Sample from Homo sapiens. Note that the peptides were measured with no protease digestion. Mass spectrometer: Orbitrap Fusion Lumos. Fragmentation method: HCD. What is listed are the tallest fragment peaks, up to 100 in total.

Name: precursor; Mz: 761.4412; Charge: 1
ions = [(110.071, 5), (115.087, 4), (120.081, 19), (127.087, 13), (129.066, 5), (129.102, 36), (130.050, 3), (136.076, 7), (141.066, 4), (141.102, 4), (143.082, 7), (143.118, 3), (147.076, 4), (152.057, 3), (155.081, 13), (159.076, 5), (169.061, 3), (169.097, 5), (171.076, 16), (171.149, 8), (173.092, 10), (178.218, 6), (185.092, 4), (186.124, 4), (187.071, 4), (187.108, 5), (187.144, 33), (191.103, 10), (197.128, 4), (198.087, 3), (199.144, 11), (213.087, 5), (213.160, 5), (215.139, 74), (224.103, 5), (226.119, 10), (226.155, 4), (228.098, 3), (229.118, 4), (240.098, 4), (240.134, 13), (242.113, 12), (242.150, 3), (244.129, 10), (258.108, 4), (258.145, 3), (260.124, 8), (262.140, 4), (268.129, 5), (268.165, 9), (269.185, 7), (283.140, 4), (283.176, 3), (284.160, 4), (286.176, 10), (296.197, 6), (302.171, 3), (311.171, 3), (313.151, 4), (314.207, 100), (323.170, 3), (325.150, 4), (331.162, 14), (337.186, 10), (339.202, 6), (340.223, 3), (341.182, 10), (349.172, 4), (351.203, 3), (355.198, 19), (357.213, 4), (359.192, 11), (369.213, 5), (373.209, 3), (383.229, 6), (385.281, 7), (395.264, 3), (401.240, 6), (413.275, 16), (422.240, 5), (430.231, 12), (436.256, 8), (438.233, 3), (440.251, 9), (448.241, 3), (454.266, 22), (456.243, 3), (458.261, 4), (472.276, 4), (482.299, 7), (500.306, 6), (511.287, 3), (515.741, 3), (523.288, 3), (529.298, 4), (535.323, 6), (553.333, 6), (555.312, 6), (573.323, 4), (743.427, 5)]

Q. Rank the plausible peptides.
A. TIVVSATA
Estimated confidence: 99%
Alternative assignments: n/a

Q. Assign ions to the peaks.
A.
mz,ion
173.09,y2-H2O
187.14,a2
191.10,y2
215.14,b2
240.13,int(VSA-H2O)
242.11,int(SAT-H2O)
244.13,y3-H2O
258.15,int(VSA)
260.12,int(SAT)
262.14,y3
268.17,int(VVS-H2O)
286.18,int(VVS)
314.21,b3
331.16,y4-H2O
349.17,y4
357.21,int(VVSA)
359.19,int(VSAT)
385.28,a4
395.26,b4-H2O
413.28,b4
430.23,y5-H2O
448.24,y5
482.30,b5-H2O
500.31,b5
529.30,y6-H2O
553.33,b6-H2O
743.43,parent-H2O